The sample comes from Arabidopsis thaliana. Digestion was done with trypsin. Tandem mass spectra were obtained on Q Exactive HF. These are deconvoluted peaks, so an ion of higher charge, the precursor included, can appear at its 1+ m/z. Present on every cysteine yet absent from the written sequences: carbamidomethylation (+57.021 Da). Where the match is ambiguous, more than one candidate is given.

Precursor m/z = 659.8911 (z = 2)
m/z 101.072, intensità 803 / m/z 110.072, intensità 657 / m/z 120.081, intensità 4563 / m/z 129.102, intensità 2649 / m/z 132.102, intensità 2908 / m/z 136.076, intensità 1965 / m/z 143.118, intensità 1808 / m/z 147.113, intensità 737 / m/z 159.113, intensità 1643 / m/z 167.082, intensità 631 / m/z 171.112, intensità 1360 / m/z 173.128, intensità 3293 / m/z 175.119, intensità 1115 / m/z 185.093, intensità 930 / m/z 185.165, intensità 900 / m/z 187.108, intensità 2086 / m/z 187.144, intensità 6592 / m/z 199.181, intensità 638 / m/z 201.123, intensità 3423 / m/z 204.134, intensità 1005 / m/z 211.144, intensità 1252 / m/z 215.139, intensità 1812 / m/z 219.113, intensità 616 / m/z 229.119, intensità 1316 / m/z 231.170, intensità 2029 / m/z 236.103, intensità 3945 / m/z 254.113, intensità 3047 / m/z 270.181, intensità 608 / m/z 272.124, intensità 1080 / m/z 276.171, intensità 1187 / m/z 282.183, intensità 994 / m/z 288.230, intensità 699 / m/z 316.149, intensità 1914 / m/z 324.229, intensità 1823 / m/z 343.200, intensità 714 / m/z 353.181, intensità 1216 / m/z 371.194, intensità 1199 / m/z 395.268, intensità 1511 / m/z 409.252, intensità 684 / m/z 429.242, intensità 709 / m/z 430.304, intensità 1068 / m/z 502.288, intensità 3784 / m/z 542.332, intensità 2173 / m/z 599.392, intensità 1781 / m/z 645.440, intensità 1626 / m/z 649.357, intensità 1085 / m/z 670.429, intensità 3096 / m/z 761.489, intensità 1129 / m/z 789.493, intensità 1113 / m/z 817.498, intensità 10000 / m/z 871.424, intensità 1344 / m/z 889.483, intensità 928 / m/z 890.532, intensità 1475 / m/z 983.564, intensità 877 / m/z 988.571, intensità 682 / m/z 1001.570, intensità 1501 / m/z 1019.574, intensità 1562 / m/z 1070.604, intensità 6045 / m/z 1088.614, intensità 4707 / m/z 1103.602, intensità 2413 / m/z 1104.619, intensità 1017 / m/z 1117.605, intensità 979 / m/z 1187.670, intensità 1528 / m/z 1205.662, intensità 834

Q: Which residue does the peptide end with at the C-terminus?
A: The residue is leucine or isoleucine (L/I).

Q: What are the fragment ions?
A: y1 +I (132.102) | y2 +V (231.170) | y5 +PSS (502.288) | y6 +F (649.357) | b2 +KF (276.171) | b5 +PLI (599.392) | b6 +A (670.429) | b7 +F (817.498) | b7²⁺ (409.252) | b10 +PSS (1088.614) | b9-H2O (983.564) | b10-H2O (1070.604) | int PSS-H2O (254.113) | int PSS (272.124) | int PLI (324.229) | int PSSV (371.194) | int PLIA (395.268) | int PLIAF (542.332) | immonium F (120.081)

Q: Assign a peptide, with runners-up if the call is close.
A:
1. KFPLIAFPSSVI - 99%

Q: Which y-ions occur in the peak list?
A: y1, y2, y5 and y6.

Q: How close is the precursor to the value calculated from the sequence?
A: The calculated m/z is 659.8921, so the error is -1.5 ppm.